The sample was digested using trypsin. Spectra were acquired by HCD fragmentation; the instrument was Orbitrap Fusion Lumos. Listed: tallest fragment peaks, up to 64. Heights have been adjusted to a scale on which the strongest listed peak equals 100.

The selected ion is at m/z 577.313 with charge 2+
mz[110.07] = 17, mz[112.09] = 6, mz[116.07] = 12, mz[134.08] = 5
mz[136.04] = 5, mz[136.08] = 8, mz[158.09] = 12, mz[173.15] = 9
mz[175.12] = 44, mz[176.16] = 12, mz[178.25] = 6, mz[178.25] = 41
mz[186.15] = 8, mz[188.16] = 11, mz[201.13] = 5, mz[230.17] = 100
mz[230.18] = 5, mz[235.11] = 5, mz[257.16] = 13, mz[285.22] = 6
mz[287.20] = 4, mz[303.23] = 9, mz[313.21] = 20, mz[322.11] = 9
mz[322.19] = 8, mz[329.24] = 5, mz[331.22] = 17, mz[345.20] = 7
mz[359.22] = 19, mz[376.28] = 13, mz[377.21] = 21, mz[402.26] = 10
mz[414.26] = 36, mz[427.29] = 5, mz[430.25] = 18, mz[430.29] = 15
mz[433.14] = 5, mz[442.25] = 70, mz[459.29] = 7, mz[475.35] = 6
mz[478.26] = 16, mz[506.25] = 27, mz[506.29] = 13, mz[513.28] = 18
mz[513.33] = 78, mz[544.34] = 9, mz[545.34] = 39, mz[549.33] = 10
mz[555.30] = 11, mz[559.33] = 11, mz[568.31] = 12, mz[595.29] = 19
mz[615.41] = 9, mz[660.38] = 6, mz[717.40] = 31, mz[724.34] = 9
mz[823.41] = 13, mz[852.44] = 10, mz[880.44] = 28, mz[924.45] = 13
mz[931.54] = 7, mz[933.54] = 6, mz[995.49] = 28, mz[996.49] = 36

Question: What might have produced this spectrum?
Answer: [TMT6plex]-TVETGM[Dioxidation]VR (prob. 0.90)

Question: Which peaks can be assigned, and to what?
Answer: 230.17 cleaved tag | 175.12 y1 | 717.40 b5 | 880.44 b6 | 595.29 y5 | 331.22 b1 | 430.29 b2 | 823.41 y7 | 257.16 y2-17 | 158.09 y1-17 | 559.33 b3 | 852.44 a6 | 724.34 y6 | 322.11 int(TGM[Dioxidation]) | 303.23 a1 | 112.09 imm(R-17) | 660.38 b4